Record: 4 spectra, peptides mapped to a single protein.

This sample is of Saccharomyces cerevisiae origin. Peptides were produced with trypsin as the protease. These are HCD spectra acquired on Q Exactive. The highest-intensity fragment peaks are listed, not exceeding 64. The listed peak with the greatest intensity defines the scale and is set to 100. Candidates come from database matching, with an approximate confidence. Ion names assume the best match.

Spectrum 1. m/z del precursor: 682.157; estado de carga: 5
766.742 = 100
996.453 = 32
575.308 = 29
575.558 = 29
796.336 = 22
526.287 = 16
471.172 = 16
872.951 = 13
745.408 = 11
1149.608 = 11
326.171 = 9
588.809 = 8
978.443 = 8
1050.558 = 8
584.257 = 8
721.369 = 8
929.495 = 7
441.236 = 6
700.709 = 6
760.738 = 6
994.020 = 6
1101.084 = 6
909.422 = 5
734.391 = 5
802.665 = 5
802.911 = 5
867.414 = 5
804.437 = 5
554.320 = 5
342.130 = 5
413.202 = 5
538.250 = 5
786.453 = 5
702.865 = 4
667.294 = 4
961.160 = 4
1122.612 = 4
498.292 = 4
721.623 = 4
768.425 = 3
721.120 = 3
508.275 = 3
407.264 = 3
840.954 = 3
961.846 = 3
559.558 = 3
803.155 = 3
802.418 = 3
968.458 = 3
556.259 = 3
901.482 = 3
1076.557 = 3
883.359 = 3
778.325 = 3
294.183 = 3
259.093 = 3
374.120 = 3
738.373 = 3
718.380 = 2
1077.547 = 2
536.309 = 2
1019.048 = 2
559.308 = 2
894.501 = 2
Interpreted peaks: 407.264 -> y3 | 536.309 -> y4 | 786.453 -> y6 | 901.482 -> y7 | 588.809 -> y9++ | 702.865 -> y11++ | 872.951 -> y14++ | 929.495 -> y15++ | 994.020 -> y16++ | 1050.558 -> y17++ | 700.709 -> y17+++ | 1101.084 -> y18++ | 734.391 -> y18+++ | 1149.608 -> y19++ | 766.742 -> y19+++ | 804.437 -> y20+++ | 961.160 -> y24+++ | 413.202 -> b4 | 526.287 -> b5 | 738.373 -> b7 | 867.414 -> b8 | 996.453 -> b9 | 840.954 -> y14-CH4SO++ | 508.275 -> b5-H2O | 978.443 -> b9-H2O | 498.292 -> a5 | 968.458 -> a9 | 259.093 -> EE internal | 326.171 -> PDL internal | 342.130 -> PDE internal | 374.120 -> DEE internal | 441.236 -> EIPT internal | 471.172 -> PDEE internal | 538.250 -> PDLPD internal | 554.320 -> PTLEL internal | 584.257 -> PDEEI internal | 667.294 -> PDLPDE internal
Rank 1: LSPDLPDEEIPTLELPKDLDM(ox)KDHLEFLK - almost certain

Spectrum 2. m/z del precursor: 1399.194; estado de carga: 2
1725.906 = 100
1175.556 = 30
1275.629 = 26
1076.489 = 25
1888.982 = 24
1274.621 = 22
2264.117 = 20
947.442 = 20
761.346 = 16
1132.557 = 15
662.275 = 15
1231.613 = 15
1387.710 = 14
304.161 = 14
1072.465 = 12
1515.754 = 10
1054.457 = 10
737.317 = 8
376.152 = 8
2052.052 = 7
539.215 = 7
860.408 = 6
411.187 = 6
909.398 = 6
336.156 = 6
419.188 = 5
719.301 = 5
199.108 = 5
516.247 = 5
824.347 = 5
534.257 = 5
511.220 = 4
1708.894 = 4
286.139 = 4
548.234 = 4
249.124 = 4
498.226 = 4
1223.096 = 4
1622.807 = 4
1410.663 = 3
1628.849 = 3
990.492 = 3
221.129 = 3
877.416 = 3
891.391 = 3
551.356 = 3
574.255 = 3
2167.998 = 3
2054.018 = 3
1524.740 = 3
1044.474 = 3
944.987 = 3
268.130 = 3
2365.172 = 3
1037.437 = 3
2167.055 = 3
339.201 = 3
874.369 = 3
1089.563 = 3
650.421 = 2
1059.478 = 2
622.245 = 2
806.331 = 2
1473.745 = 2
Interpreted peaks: 304.161 -> y2 | 419.188 -> y3 | 548.234 -> y4 | 662.275 -> y5 | 761.346 -> y6 | 860.408 -> y7 | 947.442 -> y8 | 1076.489 -> y9 | 1175.556 -> y10 | 1274.621 -> y11 | 1387.710 -> y12 | 1515.754 -> y13 | 1628.849 -> y14 | 1725.906 -> y15 | 1888.982 -> y16 | 944.987 -> y16++ | 2052.052 -> y17 | 2167.055 -> y18 | 2264.117 -> y19 | 1132.557 -> y19++ | 2365.172 -> y20 | 1231.613 -> y21++ | 249.124 -> b2 | 336.156 -> b3 | 534.257 -> b5 | 909.398 -> b8 | 1072.465 -> b9 | 1410.663 -> b12 | 1622.807 -> b14 | 1708.894 -> y15-NH3 | 1223.096 -> y21-NH3++ | 516.247 -> b5-H2O | 891.391 -> b8-H2O | 1054.457 -> b9-H2O | 221.129 -> a2 | 1044.474 -> a9 | 199.108 -> PT internal | 268.130 -> SPT-H2O internal | 286.139 -> SPT internal | 339.201 -> PLQ internal | 376.152 -> PDY internal | 411.187 -> PTPD internal | 539.215 -> PDYY internal | 551.356 -> PLQLV internal | 574.255 -> PTPDY internal | 650.421 -> PLQLVV internal | 737.317 -> PTPDYY internal | 1275.629 -> y11 13C
Rank 1: TFSPTPDYYPLQLVVESVVNEDER - highly likely

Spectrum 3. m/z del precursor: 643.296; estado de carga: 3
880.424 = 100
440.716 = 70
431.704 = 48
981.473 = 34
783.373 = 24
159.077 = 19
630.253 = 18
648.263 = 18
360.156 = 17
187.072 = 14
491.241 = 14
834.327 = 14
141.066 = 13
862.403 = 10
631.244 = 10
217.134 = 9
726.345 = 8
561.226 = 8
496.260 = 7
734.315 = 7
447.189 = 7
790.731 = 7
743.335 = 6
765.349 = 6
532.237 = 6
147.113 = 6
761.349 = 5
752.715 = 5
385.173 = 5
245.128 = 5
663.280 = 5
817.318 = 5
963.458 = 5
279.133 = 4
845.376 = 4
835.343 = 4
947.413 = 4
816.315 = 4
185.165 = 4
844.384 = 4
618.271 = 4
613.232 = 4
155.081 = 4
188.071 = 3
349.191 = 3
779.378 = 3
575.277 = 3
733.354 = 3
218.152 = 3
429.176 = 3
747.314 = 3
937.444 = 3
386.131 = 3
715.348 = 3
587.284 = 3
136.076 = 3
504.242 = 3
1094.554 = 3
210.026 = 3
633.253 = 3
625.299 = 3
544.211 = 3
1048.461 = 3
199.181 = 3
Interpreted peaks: 147.113 -> y1 | 218.152 -> y2 | 349.191 -> y3 | 496.260 -> y4 | 625.299 -> y5 | 726.345 -> y6 | 783.373 -> y7 | 880.424 -> y8 | 440.716 -> y8++ | 981.473 -> y9 | 491.241 -> y9++ | 1094.554 -> y10 | 187.072 -> b2 | 633.253 -> b6 | 834.327 -> b8 | 947.413 -> b9 | 1048.461 -> b10 | 963.458 -> y9-H2O | 816.315 -> b8-H2O | 159.077 -> a2 | 155.081 -> PG internal | 217.134 -> PF-CO internal | 245.128 -> PF internal | 360.156 -> PFD internal | 385.173 -> PGTE internal | 447.189 -> PFDS internal | 648.263 -> PFDSNS internal | 663.280 -> PGTEFM internal
Rank 1: GEPFDSNSITPGTEFMAK - almost certain

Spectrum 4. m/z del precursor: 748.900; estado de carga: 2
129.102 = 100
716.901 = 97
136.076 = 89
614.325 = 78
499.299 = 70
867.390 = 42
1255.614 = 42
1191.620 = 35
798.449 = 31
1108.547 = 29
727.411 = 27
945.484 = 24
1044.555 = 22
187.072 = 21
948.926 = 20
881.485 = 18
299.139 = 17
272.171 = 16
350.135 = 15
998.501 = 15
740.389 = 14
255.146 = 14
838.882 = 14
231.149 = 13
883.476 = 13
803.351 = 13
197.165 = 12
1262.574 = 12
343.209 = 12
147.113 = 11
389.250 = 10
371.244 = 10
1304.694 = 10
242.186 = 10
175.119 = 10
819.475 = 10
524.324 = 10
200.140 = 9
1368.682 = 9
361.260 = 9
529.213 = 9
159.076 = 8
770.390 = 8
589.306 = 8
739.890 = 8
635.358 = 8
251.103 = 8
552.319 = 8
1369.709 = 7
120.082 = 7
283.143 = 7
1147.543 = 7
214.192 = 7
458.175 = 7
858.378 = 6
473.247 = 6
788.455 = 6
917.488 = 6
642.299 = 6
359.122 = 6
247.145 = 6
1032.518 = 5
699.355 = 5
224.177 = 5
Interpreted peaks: 175.119 -> y1 | 272.171 -> y2 | 343.209 -> y3 | 499.299 -> y5 | 614.325 -> y6 | 727.411 -> y7 | 798.449 -> y8 | 945.484 -> y9 | 473.247 -> y9++ | 1108.547 -> y10 | 1255.614 -> y11 | 242.186 -> b2 | 552.319 -> b4 | 699.355 -> b5 | 770.390 -> b6 | 883.476 -> b7 | 998.501 -> b8 | 255.146 -> y2-NH3 | 881.485 -> y9-CH4SO | 1044.555 -> y10-CH4SO | 1191.620 -> y11-CH4SO | 1304.694 -> y12-CH4SO | 224.177 -> b2-H2O | 371.244 -> b3-H2O | 635.358 -> b5-CH4SO | 819.475 -> b7-CH4SO | 214.192 -> a2 | 361.260 -> a3 | 524.324 -> a4 | 716.901 -> prec-CH4SO++ | 739.890 -> prec-H2O++ | 740.389 -> prec-NH3++ | 458.175 -> FYM(ox) internal | 529.213 -> FYM(ox)A internal | 120.082 -> imm(F) | 136.076 -> imm(Y)
Rank 1: KIFYM(ox)AIDGVAPR - almost certain

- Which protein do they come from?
  5'-3' exoribonuclease 1 (XRN1, P22147).